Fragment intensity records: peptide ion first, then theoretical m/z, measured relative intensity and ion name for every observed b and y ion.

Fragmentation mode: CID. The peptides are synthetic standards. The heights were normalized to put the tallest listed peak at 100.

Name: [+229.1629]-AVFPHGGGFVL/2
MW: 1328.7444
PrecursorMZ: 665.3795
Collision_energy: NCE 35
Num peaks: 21
301.207 2 b(1)+
391.232 8 b(5)++
400.276 5 b(2)+
419.742 8 b(6)++
448.253 9 b(7)++
476.764 44 b(8)++
515.279 1 y(10)++
547.344 18 b(3)+
549.303 7 y(6)+
550.298 100 b(9)++
599.832 60 b(10)++
644.397 7 b(4)+
686.362 2 y(7)+
781.456 21 b(5)+
783.415 6 y(8)+
838.477 3 b(6)+
895.499 1 b(7)+
930.483 1 y(9)+
952.520 1 b(8)+
1029.552 1 y(10)+
1099.589 1 b(9)+

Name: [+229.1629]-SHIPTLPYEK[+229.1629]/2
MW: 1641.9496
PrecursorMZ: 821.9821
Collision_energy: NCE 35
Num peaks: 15
317.202 5 b(1)+
376.276 6 y(1)+
454.261 36 b(2)+
505.318 2 y(2)+
567.345 54 b(3)+
569.827 2 b(8)++
664.398 2 b(4)+
668.382 1 y(3)+
765.446 39 b(5)+
878.518 13 y(5)+
979.566 2 y(6)+
1076.619 100 y(7)+
1189.703 6 y(8)+
1267.688 3 b(9)+
1326.762 2 y(9)+

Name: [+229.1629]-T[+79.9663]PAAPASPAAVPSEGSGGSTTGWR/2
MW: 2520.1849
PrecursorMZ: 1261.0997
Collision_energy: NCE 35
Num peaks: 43
411.184 23 b(1)+
519.267 2 y(4)+
579.274 12 b(3)+
591.263 1 y(12)++
620.315 1 y(5)+
650.311 37 b(4)+
689.323 2 y(14)++
707.347 3 y(6)+
724.842 1 y(15)++
747.364 7 b(5)+
760.360 2 y(16)++
764.369 3 y(7)+
808.887 3 y(17)++
818.401 10 b(6)+
821.390 6 y(8)+
852.403 2 y(18)++
887.921 16 y(19)++
905.433 5 b(7)+
908.422 5 y(9)+
936.448 5 y(20)++
965.444 25 y(10)+
971.966 5 y(21)++
1002.486 5 b(8)+
1007.485 3 y(22)++
1056.011 8 y(23)++
1073.523 12 b(9)+
1094.486 5 y(11)+
1144.560 14 b(10)+
1181.518 8 y(12)+
1243.629 44 b(11)+
1278.571 100 y(13)+
1340.681 2 b(12)+
1377.639 18 y(14)+
1427.713 1 b(13)+
1448.676 10 y(15)+
1519.714 4 y(16)+
1556.756 4 b(14)+
1616.766 32 y(17)+
1703.798 15 y(18)+
1757.831 1 b(17)+
1774.835 5 y(19)+
1871.888 67 y(20)+
1942.925 12 y(21)+

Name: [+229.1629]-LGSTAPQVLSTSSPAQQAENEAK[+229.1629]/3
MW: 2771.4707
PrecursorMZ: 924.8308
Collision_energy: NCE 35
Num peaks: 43
343.254 8 b(1)+
376.276 58 y(1)+
400.276 4 b(2)+
447.313 40 y(2)+
487.308 8 b(3)+
509.772 3 y(7)++
573.801 3 y(8)++
576.355 15 y(3)+
588.355 8 b(4)+
609.320 4 y(9)++
657.846 100 y(10)++
659.393 83 b(5)+
690.398 42 y(4)+
701.362 46 y(11)++
744.878 21 y(12)++
756.445 4 b(6)+
795.402 22 y(13)++
819.441 21 y(5)+
838.918 29 y(14)++
884.504 28 b(7)+
890.478 43 y(6)+
895.460 25 y(15)++
944.994 7 y(16)++
983.572 39 b(8)+
1018.537 26 y(7)+
1057.550 15 y(18)++
1093.068 4 y(19)++
1096.656 44 b(9)+
1143.592 1 y(20)++
1146.595 15 y(8)+
1183.688 26 b(10)+
1187.108 10 y(21)++
1215.619 14 y(22)++
1217.632 7 y(9)+
1284.736 18 b(11)+
1314.685 97 y(10)+
1371.768 35 b(12)+
1401.717 15 y(11)+
1458.800 62 b(13)+
1488.749 11 y(12)+
1589.797 3 y(13)+
1676.829 7 y(14)+
1754.949 1 b(16)+

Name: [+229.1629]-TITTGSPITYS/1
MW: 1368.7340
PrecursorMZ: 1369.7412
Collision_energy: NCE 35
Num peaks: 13
444.302 10 b(2)+
545.350 13 b(3)+
580.298 4 y(5)+
646.397 19 b(4)+
703.419 27 b(5)+
790.451 100 b(6)+
825.399 8 y(8)+
887.504 3 b(7)+
926.447 3 y(9)+
1000.588 67 b(8)+
1039.531 3 y(10)+
1101.635 60 b(9)+
1264.699 63 b(10)+

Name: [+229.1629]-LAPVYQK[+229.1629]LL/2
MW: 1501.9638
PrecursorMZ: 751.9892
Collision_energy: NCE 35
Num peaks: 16
343.254 33 b(1)+
414.291 43 b(2)+
511.344 2 b(3)+
545.347 3 y(7)++
580.866 8 y(8)++
602.444 9 y(3)+
610.413 8 b(4)+
629.900 84 b(7)++
686.442 100 b(8)++
730.502 20 y(4)+
773.476 4 b(5)+
893.566 14 y(5)+
901.534 5 b(6)+
992.634 3 y(6)+
1089.687 71 y(7)+
1160.724 29 y(8)+

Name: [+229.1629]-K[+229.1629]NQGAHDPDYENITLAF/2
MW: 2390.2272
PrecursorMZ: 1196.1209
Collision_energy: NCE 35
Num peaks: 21
587.428 4 b(1)+
653.867 3 b(8)++
701.471 4 b(2)+
711.380 18 b(9)++
792.912 4 b(10)++
829.530 6 b(3)+
857.433 13 b(11)++
886.551 4 b(4)+
914.455 39 b(12)++
957.588 17 b(5)+
970.997 47 b(13)++
1021.521 14 b(14)++
1078.063 46 b(15)++
1094.647 16 b(6)+
1113.581 81 b(16)++
1209.674 100 b(7)+
1421.754 18 b(9)+
1434.654 3 y(12)+
1562.712 1 y(14)+
1584.817 2 b(10)+
1713.860 3 b(11)+

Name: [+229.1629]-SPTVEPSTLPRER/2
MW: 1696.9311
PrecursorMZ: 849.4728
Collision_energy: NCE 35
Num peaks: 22
317.202 9 b(1)+
478.270 2 y(8)++
515.303 4 b(3)+
542.791 1 y(9)++
557.315 3 y(4)+
614.371 8 b(4)+
670.399 1 y(5)+
691.375 9 y(12)++
697.896 4 b(11)++
743.414 47 b(5)+
762.417 25 b(12)++
771.447 100 y(6)+
840.466 37 b(6)+
927.498 1 b(7)+
955.532 33 y(8)+
1028.546 2 b(8)+
1084.575 3 y(9)+
1141.630 7 b(9)+
1183.643 1 y(10)+
1381.743 6 y(12)+
1394.784 2 b(11)+
1523.827 10 b(12)+

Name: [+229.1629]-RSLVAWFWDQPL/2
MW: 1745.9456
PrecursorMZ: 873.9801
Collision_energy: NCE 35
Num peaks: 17
472.240 2 y(4)+
545.324 4 b(7)++
586.387 1 b(3)+
638.364 3 b(8)++
658.320 1 y(5)+
685.456 4 b(4)+
695.877 100 b(9)++
756.493 5 b(5)+
759.906 42 b(10)++
805.388 2 y(6)+
808.433 14 b(11)++
942.572 8 b(6)+
1062.504 1 y(8)+
1089.641 5 b(7)+
1275.720 2 b(8)+
1390.747 9 b(9)+
1518.806 6 b(10)+

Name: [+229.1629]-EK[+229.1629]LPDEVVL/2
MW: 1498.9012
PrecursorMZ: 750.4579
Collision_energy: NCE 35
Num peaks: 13
359.213 3 b(1)+
521.321 69 b(5)++
571.355 3 y(8)++
585.842 63 b(6)++
635.376 98 b(7)++
671.361 7 y(6)+
684.911 100 b(8)++
716.471 2 b(2)+
829.555 7 b(3)+
1041.635 1 b(5)+
1141.703 2 y(8)+
1170.677 2 b(6)+
1269.745 3 b(7)+

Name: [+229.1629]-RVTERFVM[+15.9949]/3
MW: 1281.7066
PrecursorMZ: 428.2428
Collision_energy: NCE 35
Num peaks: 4
358.219 50 b(4)++
412.190 50 y(3)+
559.338 100 b(7)++
568.291 100 y(4)+

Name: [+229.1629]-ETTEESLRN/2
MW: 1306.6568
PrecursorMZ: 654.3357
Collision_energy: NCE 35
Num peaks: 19
245.143 1 y(4)++
289.162 3 y(2)+
309.664 2 y(5)++
359.213 25 b(1)+
374.185 1 y(6)++
402.246 7 y(3)+
460.260 13 b(2)+
475.233 3 y(8)++
489.278 63 y(4)+
561.308 20 b(3)+
588.309 100 b(8)++
618.321 69 y(5)+
690.351 59 b(4)+
747.363 10 y(6)+
819.393 73 b(5)+
848.411 16 y(7)+
906.425 37 b(6)+
949.458 42 y(8)+
1019.509 17 b(7)+

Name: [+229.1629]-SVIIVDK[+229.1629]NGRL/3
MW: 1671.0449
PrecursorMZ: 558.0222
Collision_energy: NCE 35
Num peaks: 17
230.137 14 y(4)++
317.202 5 b(1)+
408.766 100 y(5)++
416.271 9 b(2)+
459.267 9 y(4)+
466.280 5 y(6)++
515.814 9 y(7)++
529.355 27 b(3)+
572.356 9 y(8)++
607.400 18 b(7)++
628.898 9 y(9)++
642.439 23 b(4)+
664.421 9 b(8)++
678.432 9 y(10)++
692.932 14 b(9)++
741.507 9 b(5)+
856.534 50 b(6)+

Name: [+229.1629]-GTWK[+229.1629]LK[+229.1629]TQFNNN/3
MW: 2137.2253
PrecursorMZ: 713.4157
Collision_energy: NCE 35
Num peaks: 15
361.147 7 y(3)+
466.292 11 b(4)++
508.215 4 y(4)+
522.834 18 b(5)++
574.319 4 b(3)+
604.335 32 y(8)++
636.274 4 y(5)+
701.463 100 b(6)++
737.321 4 y(6)+
751.987 11 b(7)++
816.016 36 b(8)++
876.004 7 y(10)++
889.550 18 b(9)++
926.528 7 y(11)++
946.572 43 b(10)++